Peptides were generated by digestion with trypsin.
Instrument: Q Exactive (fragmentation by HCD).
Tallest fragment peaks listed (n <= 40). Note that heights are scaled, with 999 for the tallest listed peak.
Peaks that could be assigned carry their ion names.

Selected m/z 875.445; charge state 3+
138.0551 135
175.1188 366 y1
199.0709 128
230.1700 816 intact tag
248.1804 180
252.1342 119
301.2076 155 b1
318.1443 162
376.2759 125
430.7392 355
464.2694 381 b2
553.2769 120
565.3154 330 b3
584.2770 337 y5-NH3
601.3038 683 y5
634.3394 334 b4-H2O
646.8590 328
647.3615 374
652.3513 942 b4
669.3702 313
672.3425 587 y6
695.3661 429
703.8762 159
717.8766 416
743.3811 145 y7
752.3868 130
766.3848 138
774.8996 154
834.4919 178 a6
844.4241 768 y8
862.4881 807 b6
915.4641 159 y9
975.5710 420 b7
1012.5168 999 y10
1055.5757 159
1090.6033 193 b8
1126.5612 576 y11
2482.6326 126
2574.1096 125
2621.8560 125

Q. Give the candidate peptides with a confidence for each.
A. {"(+229.16)-AYTSPLIDM(+15.99)FNNPATAAPNSQR": "90%"}